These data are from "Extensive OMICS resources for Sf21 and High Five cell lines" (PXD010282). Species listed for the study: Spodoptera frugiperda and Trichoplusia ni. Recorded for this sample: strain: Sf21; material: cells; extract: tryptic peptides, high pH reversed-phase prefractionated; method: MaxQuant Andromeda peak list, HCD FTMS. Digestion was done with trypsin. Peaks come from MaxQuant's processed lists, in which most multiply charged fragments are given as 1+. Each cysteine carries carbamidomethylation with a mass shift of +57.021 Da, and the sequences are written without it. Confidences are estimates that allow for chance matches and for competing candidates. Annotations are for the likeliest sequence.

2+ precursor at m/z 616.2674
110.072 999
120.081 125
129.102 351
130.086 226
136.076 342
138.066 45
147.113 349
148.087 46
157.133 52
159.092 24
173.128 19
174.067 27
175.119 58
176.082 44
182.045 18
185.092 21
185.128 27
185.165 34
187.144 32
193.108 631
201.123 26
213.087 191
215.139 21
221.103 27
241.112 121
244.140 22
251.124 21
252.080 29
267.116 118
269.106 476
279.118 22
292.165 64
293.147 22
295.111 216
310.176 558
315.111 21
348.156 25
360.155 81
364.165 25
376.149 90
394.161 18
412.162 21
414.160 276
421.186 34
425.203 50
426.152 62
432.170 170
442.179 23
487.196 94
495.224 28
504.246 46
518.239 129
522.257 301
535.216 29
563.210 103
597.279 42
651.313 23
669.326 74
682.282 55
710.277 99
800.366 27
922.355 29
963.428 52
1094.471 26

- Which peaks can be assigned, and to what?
  - y1, 147.11
- y2, 310.18
- y3, 425.20
- y4, 522.26
- y5, 669.33
- y6, 800.37
- y7, 963.43
- y8, 1094.47
- b2, 269.11
- b3, 432.17
- b4, 563.21
- b5, 710.28
- b7, 922.36
- y1-H2O, 129.10
- y1-NH3, 130.09
- y2-H2O, 292.17
- y2-NH3, 293.15
- y4-H2O, 504.25
- y5-H2O, 651.31
- b3-H2O, 414.16
- a2, 241.11
- a4, 535.22
- a5, 682.28
- internal PD-CO, 185.09
- internal PD, 213.09
- internal MY-CO, 267.12
- internal MF, 279.12
- internal MY, 295.11
- internal FPD, 360.16
- internal PDY, 376.15
- internal MYM, 426.15
- internal YMF, 442.18
- H immonium, 110.07
- F immonium, 120.08
- Y immonium, 136.08

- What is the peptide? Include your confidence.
  HMYMFPDYK [high, 99%]

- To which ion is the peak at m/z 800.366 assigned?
  m/z 800.366 is assigned as y6, that is, the last 6 residues (MFPDYK), charge 1+.

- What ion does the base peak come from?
  For m/z 110.072, the assignment is H immonium: the immonium ion of histidine.

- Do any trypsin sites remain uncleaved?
  None.